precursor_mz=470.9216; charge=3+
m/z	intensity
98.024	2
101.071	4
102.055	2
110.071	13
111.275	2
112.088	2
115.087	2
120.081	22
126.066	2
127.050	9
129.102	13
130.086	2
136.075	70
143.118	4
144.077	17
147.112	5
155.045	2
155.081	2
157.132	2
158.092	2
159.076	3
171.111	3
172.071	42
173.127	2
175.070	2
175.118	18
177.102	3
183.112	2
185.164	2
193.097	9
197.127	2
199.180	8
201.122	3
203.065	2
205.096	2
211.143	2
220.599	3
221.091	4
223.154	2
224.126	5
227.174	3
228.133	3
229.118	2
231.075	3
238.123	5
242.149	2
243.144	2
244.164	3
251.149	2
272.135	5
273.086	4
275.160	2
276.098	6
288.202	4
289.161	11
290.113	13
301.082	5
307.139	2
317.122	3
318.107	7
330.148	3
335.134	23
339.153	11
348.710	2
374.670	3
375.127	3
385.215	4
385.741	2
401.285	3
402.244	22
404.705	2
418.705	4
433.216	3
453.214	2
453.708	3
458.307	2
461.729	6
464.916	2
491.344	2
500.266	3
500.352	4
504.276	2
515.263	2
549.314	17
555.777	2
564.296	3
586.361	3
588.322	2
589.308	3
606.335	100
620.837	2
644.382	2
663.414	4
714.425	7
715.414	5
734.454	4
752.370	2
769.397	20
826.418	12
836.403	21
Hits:
1. HLSHSDAYVIRI (prob. 0.99)
Mods: none
Chemical formula: C63H99N19O18
Precursor mass error: +1.0 ppm
Explained intensity: 19%
Bonds covered: 7 of 11
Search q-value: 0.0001
Protein: AP-4 complex subunit mu-1 (AP4M1, O00189)
Location: 442-453
Peak assignments:
imm(Y) 136.075
imm(H) 110.071
b6^2+ 339.153
b4^2+ 238.123
y4 500.352
y6 734.454
y2 288.202
y5 663.414
y3 401.285
b7^2+ 374.670
b6-H2O^2+ 330.148
b2 251.149
p-H2O^3+ 464.916
imm(R-NH3) 112.088
b4-H2O^2+ 229.118
a2 223.154
Probable second peptide in the scan: NGYGFINR, charge 2, m/z 470.74; its peaks: b2 172.071, y1 175.118, y2 289.161, b3 335.134, y3 402.244, y4 549.314, y5 606.335, y6 769.397, y7 826.418

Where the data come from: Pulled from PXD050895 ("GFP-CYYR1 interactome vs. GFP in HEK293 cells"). Sampled organism(s): Homo sapiens. Recorded for this sample: strain: HEK293; material: cell lysate; extract: GFP-Trap affinity pull-down. Enzymatic digestion was performed using trypsin. The mass spectrometer used was Q Exactive HF-X, with HCD as the fragmentation method.